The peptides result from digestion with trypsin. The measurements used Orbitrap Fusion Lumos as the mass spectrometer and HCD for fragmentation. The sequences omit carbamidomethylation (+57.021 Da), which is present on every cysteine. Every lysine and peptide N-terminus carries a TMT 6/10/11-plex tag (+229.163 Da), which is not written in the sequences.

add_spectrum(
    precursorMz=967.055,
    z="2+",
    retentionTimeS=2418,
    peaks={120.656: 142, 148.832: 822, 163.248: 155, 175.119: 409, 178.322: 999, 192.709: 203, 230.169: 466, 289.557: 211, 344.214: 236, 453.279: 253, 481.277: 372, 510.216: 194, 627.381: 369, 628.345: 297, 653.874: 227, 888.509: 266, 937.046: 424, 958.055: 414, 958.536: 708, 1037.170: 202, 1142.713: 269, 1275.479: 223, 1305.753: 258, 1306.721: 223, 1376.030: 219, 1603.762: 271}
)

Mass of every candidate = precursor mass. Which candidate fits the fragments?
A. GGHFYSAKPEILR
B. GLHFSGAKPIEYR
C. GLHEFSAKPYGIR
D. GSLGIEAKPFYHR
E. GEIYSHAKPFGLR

Choose A, GGHFYSAKPEILR. Totals of matched b and y ions: 9 for A, 1 for B, 1 for C, 1 for D and 1 for E.

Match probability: 99%
Explained peaks: 175.119 is y1 | 230.169 is tag ion | 344.214 is b2 | 453.279 is a3 | 481.277 is b3 | 627.381 is y5 | 628.345 is b4 | 653.874 is b8++ | 958.055 is prec-H2O++ | 958.536 is prec-NH3++ | 1142.713 is y8 | 1305.753 is y9 | 1306.721 is b8